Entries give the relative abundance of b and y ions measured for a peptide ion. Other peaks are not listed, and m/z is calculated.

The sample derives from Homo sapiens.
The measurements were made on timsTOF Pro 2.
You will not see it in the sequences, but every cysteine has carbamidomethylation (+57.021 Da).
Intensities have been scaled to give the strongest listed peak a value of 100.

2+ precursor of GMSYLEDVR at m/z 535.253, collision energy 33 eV
274.187;15 <y2>
276.101;14 <b3>
389.214;15 <y3>
439.165;11 <b4>
518.257;66 <y4>
631.341;100 <y5>
794.404;29 <y6>
881.436;58 <y7>

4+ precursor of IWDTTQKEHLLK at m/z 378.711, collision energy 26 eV
260.197;52 <y2>
373.281;61 <y3>
448.272;63 <y7 2+>
510.340;37 <y4>
549.319;76 <y9 2+>
570.278;58 <b9 2+>
606.833;83 <y10 2+>
639.382;44 <y5>
767.477;100 <y6>
895.536;45 <y7>
996.584;48 <y8>

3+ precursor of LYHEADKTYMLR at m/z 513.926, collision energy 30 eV
406.228;65 <y6 2+>
414.214;83 <b3>
419.243;59 <y3>
479.735;34 <b8 2+>
499.260;55 <y8 2+>
563.782;31 <y9 2+>
582.307;100 <y4>
614.293;24 <b5>
632.311;77 <y10 2+>
683.354;29 <y5>
713.843;43 <y11 2+>
729.320;29 <b6>
811.449;11 <y6>
857.415;38 <b7>
997.514;45 <y8>
1121.526;26 <b9>
1126.556;18 <y9>
1252.567;32 <b10>
1263.615;28 <y10>

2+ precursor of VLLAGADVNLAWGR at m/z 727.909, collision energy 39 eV
326.244;34 <b3>
489.257;71 <y4>
602.341;100 <y5>
640.366;58 <b7>
716.384;37 <y6>
815.452;66 <y7>
930.479;8 <y8>
1001.516;29 <y9>
1037.599;82 <b11>
1058.538;50 <y10>
1129.575;33 <y11>
1242.659;60 <y12>

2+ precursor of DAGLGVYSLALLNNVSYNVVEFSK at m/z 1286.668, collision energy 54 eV
357.177;45 <b4>
381.213;43 <y3>
414.198;36 <b5>
510.256;39 <y4>
513.267;63 <b6>
609.324;41 <y5>
676.330;38 <b7>
708.393;45 <y6>
763.362;47 <b8>
822.436;11 <y7>
876.446;40 <b9>
947.483;46 <b10>
985.499;100 <y8>
1060.567;34 <b11>
1072.531;13 <y9>
1171.599;6 <y10>
1173.651;10 <b12>
1285.642;20 <y11>
1287.694;39 <b13>
1399.685;21 <y12>
1512.769;21 <y13>
1625.853;25 <y14>

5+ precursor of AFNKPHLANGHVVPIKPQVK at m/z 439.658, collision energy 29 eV
246.181;42 <y2>
374.240;58 <y3>
471.293;100 <y4>
497.267;55 <b9 2+>
558.303;43 <b5>
594.307;48 <b11 2+>
599.388;88 <y5>
643.841;50 <b12 2+>
695.362;34 <b6>
712.472;36 <y6>
750.456;45 <y14 2+>
798.444;15 <b15 2+>
808.446;30 <b7>
809.524;50 <y7>
879.484;37 <b8>
908.593;52 <y8>
993.526;37 <b9>
1050.548;29 <b10>

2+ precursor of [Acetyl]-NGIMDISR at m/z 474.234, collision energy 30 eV
262.151;50 <y2>
375.235;100 <y3>
490.262;59 <y4>
573.234;56 <b5>
686.318;45 <b6>
734.387;54 <y6>
773.350;57 <b7>

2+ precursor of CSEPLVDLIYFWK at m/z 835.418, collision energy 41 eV
333.192;75 <y2>
377.113;67 <b3>
480.261;51 <y3>
643.324;61 <y4>
686.318;59 <b6>
756.408;25 <y5>
914.429;57 <b8>
984.519;49 <y7>
1027.513;100 <b9>
1083.587;10 <y8>
1293.724;75 <y10>
1422.767;71 <y11>

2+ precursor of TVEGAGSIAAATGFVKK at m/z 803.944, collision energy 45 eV
201.123;54 <b2>
275.208;34 <y2>
374.276;56 <y3>
387.187;52 <b4>
458.225;53 <b5>
521.345;38 <y4>
578.366;39 <y5>
602.278;56 <b7>
679.414;25 <y6>
715.362;52 <b8>
750.451;46 <y7>
786.399;25 <b9>
821.488;100 <y8>
857.436;21 <b10>
892.525;63 <y9>
928.473;12 <b11>
1005.609;53 <y10>
1092.641;10 <y11>
1149.663;35 <y12>
1220.700;67 <y13>
1277.721;32 <y14>
1406.764;37 <y15>

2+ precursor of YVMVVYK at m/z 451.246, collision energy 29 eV
310.176;88 <y2>
394.180;40 <b3>
409.245;41 <y3>
508.313;39 <y4>
639.353;100 <y5>
738.422;53 <y6>

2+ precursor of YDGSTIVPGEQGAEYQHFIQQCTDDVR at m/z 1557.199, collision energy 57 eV
274.187;81 <y2>
637.283;100 <b6>
736.351;72 <b7>
765.320;71 <y6>
893.378;87 <y7>
1019.468;71 <b10>
1021.437;70 <y8>
1134.521;94 <y9>
1418.648;12 <y11>
1546.707;85 <y12>
1567.691;10 <b15>

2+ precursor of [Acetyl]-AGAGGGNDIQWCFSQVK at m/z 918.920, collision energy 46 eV
242.114;19 <b3>
299.135;35 <b4>
356.156;34 <b5>
374.240;74 <y3>
413.178;75 <b6>
461.272;100 <y4>
527.221;35 <b7>
608.340;43 <y5>
642.248;56 <b8>
755.332;61 <b9>
768.371;51 <y6>
883.390;33 <b10>
954.450;72 <y7>
1069.470;32 <b11>
1082.509;93 <y8>
1195.593;5 <y9>
1229.500;14 <b12>
1310.620;33 <y10>
1424.663;34 <y11>
1463.601;41 <b14>
1481.684;47 <y12>

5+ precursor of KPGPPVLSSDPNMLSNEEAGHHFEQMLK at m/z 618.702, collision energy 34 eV
260.197;55 <y2>
283.176;38 <b3>
380.229;73 <b4>
388.737;41 <b8 2+>
391.237;24 <y3>
466.737;37 <y7 2+>
519.296;18 <y4>
535.266;37 <y8 2+>
563.777;45 <y9 2+>
576.350;93 <b6>
595.314;45 <b12 2+>
599.295;44 <y10 2+>
648.339;33 <y5>
663.817;96 <y11 2+>
689.434;100 <b7>
717.376;43 <b14 2+>
728.338;50 <y12 2+>
776.466;12 <b8>
785.359;33 <y13 2+>
795.407;34 <y6>
828.875;77 <y14 2+>
863.499;26 <b9>
885.417;33 <y15 2+>
932.466;33 <y7>
950.938;59 <y16 2+>
978.525;43 <b10>
1007.959;46 <y17 2+>
1056.485;30 <y18 2+>
1069.525;21 <y8>
1126.546;53 <y9>
1189.621;41 <b12>
1197.583;33 <y10>
1326.626;32 <y11>

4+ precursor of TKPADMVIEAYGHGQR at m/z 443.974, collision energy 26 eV
230.150;17 <b2>
277.643;4 <y5 2+>
360.199;92 <y3>
394.694;44 <y7 2+>
398.240;65 <b4>
459.215;49 <y8 2+>
497.258;4 <y4>
513.267;42 <b5>
515.757;41 <y9 2+>
554.279;38 <y5>
565.291;59 <y10 2+>
644.307;31 <b6>
717.343;100 <y6>
743.376;23 <b7>
788.380;71 <y7>
917.422;52 <y8>
1260.615;4 <y11>
1543.732;4 <y14>